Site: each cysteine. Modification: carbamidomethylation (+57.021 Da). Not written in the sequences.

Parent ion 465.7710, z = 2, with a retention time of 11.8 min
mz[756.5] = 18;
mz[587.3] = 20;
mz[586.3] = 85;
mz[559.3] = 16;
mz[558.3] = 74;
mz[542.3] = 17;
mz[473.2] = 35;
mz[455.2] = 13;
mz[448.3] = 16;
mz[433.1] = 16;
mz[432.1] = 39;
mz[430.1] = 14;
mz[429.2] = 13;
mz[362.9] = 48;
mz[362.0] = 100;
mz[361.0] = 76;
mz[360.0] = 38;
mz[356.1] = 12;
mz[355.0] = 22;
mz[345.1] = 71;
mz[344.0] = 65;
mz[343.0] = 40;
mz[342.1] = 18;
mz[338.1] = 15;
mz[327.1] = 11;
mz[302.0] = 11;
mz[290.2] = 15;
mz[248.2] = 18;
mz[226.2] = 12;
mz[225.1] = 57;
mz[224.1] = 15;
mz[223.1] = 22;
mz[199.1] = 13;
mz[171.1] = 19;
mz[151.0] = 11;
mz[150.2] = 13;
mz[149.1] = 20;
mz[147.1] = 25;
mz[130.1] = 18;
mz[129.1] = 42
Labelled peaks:
473.2	y4
586.3	y5
756.5	b7
327.1	b3-H2O
345.1	y3 or b3
587.3	y5 M+1
Top hit: KESIQAVR
Certainty: leaning, 65%
Next best: other (doubtful, 35%)

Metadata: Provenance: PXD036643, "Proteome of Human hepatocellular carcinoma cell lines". The sample originates from Homo sapiens. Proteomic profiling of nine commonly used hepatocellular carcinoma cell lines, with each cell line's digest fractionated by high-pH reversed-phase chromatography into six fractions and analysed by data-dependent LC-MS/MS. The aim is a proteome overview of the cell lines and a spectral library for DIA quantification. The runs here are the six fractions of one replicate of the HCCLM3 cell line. Conditions of this sample: run type: fraction series; strain: HCCLM3; material: cultured cells; health: hepatocellular carcinoma; medium: DMEM with 10% fetal bovine serum; extract: whole-cell lysate tryptic peptides, high-pH reversed-phase fractionated; fraction: 6. The protease here was trypsin. Note that the data were acquired on Q Exactive HF with HCD fragmentation. Expect fragment mass errors of up to 0.5 m/z.